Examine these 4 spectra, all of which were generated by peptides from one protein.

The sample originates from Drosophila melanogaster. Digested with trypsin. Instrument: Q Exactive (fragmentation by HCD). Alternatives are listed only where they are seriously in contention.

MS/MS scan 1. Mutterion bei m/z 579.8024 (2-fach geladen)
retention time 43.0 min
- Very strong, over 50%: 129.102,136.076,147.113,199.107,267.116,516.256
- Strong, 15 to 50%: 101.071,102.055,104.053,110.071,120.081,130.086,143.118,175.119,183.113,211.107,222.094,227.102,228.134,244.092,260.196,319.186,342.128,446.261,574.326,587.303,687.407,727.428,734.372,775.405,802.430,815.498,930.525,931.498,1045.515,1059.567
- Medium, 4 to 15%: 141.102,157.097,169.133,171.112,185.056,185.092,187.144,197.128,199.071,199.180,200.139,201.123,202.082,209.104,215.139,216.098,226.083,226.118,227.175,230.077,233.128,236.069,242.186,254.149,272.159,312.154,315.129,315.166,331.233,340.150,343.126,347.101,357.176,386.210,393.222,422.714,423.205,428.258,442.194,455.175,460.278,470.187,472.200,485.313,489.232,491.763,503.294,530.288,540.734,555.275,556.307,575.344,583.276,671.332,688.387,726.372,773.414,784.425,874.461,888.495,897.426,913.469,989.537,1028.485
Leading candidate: LNEDLNEALK (99%)
Peak identities: y1-H2O at 129.102, y1 at 147.113, y2 at 260.196, y1-NH3 at 130.086, b2 at 228.134, y6 at 687.407, y7 at 802.430, b2-NH3 at 211.107, imm E at 102.055, y9 at 1045.515, y3 at 331.233, y2-H2O at 242.186, int. NEA at 315.129, a2 at 200.139, b3 at 357.176, y8-H2O at 913.469, b3-NH3 at 340.150, y4 at 460.278, y5-H2O at 556.307, b4 at 472.200, y9-NH3 at 1028.485, b4-NH3 at 455.175, y7-H2O at 784.425

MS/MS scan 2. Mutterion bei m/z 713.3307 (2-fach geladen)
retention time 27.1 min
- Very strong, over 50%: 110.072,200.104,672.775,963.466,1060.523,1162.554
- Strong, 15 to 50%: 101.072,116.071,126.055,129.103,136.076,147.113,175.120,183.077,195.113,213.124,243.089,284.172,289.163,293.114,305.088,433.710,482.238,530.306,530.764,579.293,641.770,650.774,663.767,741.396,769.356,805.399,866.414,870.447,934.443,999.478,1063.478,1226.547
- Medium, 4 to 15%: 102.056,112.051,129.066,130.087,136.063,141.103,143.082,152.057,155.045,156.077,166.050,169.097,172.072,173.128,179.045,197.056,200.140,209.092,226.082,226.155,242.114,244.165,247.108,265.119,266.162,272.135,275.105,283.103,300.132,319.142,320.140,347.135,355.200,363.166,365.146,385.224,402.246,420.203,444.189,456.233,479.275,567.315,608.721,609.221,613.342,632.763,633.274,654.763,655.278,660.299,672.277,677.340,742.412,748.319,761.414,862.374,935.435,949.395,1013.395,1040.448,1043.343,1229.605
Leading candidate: AQYEEQM(+15.99)QINR (90%)
Peak identities: b2 at 200.104, y9-CH4SO at 1162.554, b2-NH3 at 183.077, imm Y at 136.076, y2 at 289.163, y9 at 1226.547, y7 at 934.443, y7-CH4SO at 870.447, imm Q at 101.072, y8 at 1063.478, y1 at 175.120, y6 at 805.399, y6-CH4SO at 741.396, y4 at 530.306, y3 at 402.246, y5-CH4SO at 613.342, y5 at 677.340, b3 at 363.166, imm E at 102.056, y2-NH3 at 272.135, y3-NH3 at 385.224

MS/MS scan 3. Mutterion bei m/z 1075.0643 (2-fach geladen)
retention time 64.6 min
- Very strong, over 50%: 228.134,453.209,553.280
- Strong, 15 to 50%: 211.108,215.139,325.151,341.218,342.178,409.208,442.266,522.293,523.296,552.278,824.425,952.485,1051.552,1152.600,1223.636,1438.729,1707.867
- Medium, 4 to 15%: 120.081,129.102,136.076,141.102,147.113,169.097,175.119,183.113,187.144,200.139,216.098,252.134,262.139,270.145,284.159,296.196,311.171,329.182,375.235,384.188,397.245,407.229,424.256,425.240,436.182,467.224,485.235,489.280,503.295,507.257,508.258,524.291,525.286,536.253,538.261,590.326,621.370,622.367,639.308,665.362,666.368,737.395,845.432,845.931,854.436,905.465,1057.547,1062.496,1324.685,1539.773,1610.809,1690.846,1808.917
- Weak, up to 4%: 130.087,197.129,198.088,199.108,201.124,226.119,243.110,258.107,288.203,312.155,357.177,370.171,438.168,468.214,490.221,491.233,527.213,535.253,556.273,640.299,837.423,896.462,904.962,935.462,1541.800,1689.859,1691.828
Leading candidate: LNITPATNTATVQSFSQSLR (99%)
Peak identities: b2 at 228.134, y16 at 1707.867, y8 at 952.485, y10 at 1152.600, b3 at 341.218, b2-NH3 at 211.108, b5-NH3 at 522.293, b4 at 442.266, int. IT at 215.139, y7 at 824.425, y11 at 1223.636, y13 at 1438.729, y9 at 1051.552, int. TPA at 270.145, int. NIT at 329.182, y12 at 1324.685, y16-H2O^2 13C at 845.931, y14 at 1539.773, y1 at 175.119, y16^2 at 854.436, int. PA at 169.097, a2 at 200.139, b4-NH3 at 425.240, y5 at 590.326, y16-H2O^2 at 845.432, b4-H2O at 424.256, int. PATN at 384.188, int. NIT-H2O at 311.171, int. PA-CO at 141.102, int. TV-H2O at 183.113, y6 at 737.395, y3 at 375.235, int. PATNT at 485.235, y15 at 1610.809, y16-NH3 at 1690.846, int. TPA-H2O at 252.134, int. TN at 216.098, y17 at 1808.917, imm F at 120.081, int. IT-CO at 187.144, y4 at 503.295, y17^2 13C at 905.465, b15-H2O at 1541.800, int. PATNTA at 556.273, int. TN-H2O at 198.088, y2 at 288.203, int. TP at 199.108, y8-NH3 at 935.462, y16-H2O at 1689.859, int. TV at 201.124, y17^2 at 904.962, int. IT-H2O at 197.129

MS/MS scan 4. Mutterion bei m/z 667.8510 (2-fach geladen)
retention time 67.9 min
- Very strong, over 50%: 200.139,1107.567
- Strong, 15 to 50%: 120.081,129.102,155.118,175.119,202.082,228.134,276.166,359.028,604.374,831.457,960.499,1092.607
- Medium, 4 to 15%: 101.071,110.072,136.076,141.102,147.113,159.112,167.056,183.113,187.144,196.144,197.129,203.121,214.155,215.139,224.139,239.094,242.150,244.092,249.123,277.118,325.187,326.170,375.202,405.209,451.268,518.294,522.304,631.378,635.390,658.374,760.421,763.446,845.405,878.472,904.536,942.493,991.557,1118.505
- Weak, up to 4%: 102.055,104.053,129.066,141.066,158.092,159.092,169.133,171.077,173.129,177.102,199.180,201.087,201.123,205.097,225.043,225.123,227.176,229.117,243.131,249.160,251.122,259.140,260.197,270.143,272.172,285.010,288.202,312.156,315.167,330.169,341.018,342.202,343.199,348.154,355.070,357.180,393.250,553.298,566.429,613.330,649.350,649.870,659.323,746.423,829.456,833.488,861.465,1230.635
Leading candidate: NIFEAELLETR (99%)
Peak identities: a2 at 200.139, y9 at 1107.567, y7 at 831.457, b2 at 228.134, imm F at 120.081, y8 at 960.499, y1 at 175.119, y2 at 276.166, y5 at 631.378, y6 at 760.421, int. FE at 277.118, y4 at 518.294, b3 at 375.202, int. FE-CO at 249.123, y3 at 405.209, y8-H2O at 942.493, int. LL-CO at 199.180, imm E at 102.055, int. FEA at 348.154, int. LL at 227.176, y1-NH3 at 158.092, int. EA at 201.087, y2-NH3 at 259.140

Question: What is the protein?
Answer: Lamin Dm0 (Lam, P08928).

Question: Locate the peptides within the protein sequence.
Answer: NIFEAELLETR (102-112), LNEDLNEALK (181-190), AQYEEQMQINR (273-283), LNITPATNTATVQSFSQSLR (410-429).

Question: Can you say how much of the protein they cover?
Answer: The protein has 622 residues and they cover 52 of them (8%).